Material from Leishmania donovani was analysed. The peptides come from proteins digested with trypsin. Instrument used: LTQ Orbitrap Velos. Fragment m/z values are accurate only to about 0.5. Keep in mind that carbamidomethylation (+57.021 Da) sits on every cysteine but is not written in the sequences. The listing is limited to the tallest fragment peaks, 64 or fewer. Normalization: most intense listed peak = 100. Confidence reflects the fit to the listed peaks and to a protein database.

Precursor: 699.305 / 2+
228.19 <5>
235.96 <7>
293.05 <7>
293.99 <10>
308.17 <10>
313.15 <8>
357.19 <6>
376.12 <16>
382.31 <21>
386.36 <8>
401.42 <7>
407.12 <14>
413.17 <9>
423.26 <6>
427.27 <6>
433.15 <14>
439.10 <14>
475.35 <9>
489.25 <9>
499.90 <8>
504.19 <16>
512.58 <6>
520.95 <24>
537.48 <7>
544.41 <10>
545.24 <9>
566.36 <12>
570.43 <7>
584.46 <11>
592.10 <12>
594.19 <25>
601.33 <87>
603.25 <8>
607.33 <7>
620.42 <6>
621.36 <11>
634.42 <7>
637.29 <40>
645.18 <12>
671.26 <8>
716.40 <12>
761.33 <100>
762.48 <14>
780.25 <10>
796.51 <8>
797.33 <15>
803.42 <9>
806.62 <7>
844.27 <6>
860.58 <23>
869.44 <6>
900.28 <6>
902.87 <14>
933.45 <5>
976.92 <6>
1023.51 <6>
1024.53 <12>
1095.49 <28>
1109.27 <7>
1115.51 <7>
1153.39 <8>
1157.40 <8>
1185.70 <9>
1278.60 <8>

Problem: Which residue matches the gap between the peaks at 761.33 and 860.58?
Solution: Difference 99.25, in line with valine (V) (residue mass 99.07).

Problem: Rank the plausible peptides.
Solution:
1. MNEYVCPQSNR	near certain

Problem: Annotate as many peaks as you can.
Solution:
b2-H2O	228.19
b3-H2O	357.19
y3	376.12
y4	504.19
y5	601.33
b5	637.29
y6	761.33
y6+i	762.48
b6-NH3	780.25
b6	797.33
y7	860.58
y8	1023.51

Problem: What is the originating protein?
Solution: V-type proton ATPase subunit C (LDBPK_180560, E9BDN7), residues 246 to 256; it is shared, with other genes numbering 1.